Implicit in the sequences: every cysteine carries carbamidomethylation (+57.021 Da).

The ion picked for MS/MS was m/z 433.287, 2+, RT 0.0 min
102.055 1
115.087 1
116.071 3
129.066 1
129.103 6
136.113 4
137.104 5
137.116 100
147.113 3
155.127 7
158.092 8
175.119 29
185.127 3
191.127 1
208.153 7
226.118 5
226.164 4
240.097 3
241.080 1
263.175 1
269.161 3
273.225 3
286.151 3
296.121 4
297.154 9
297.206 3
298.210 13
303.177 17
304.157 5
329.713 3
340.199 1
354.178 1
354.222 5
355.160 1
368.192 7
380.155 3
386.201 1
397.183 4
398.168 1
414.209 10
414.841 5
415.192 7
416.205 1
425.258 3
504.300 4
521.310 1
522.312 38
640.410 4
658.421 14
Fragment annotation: 137.116 y1-H2O+ | 155.127 y1+ | 191.127 b2-NH3+ | 208.153 b2+ | 226.118 int(PAG) | 226.164 y2+ | 297.154 int(PAGA) | 329.713 y7++ | 354.222 y4+ | 368.192 int(PAGAA) | 425.258 y5+ | 522.312 y6+ | 640.410 b7+ | 658.421 y7+
Call: AK(+8)K(+8)PAGAAK(+8)
Assignment confidence: 99%
Modifications: a heavy SILAC label on K2, a heavy SILAC label on K3 and a heavy SILAC label on K9
Molecular formula: C19[13C]18H68N6[15N]6O10
Backbone bonds with an ion: 6 of 8
Source protein: Histone H1.4 (H1-4, P10412)
Location: 128-136
Observed mass: 864.559 Da
Order taken from the database: A1-K2, G6-A7

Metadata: Sample: Homo sapiens. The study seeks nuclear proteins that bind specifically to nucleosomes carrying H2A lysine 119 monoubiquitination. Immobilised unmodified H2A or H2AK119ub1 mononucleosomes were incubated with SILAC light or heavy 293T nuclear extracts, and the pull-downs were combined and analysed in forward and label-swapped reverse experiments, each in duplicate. Conditions of this sample: strain: HEK293T; material: nuclear extract pull-down; extract: mononucleosome pull-down, in-gel digest; bait: H2AK119ub1 mononucleosome and unmodified H2A mononucleosome mixed. The proteins had been digested by trypsin. The fragmentation method was HCD, and the measurements were made on Q Exactive.